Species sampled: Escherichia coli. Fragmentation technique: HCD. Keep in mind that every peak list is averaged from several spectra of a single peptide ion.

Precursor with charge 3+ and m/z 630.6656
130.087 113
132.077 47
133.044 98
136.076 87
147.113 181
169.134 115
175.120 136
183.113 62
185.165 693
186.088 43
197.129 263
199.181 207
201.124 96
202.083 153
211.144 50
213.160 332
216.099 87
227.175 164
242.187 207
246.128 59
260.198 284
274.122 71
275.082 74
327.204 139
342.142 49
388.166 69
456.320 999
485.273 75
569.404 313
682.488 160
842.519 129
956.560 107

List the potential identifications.
IVSNASC[+57.0215]TTNC[+57.0215]IIPVIK 99%

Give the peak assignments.
- y1-NH3, 130.087
- immonium C(cam), 133.044
- y1, 147.113
- PV-CO internal, 169.134
- a2, 185.165
- NA internal, 186.088
- PV internal, 197.129
- II-CO internal, 199.181
- SN internal, 202.083
- IP internal, 211.144
- b2, 213.160
- TN internal, 216.099
- II internal, 227.175
- y2-H2O, 242.187
- C[+57.0215]I-CO internal, 246.128
- y2, 260.198
- C[+57.0215]I internal, 274.122
- NC[+57.0215] internal, 275.082
- NC[+57.0215]I internal, 388.166
- y4, 456.320
- b5, 485.273
- y5, 569.404
- y6, 682.488
- y7, 842.519
- y8, 956.560

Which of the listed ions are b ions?
b2 and b5.

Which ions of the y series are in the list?
y1, y2, y4, y5, y6, y7 and y8.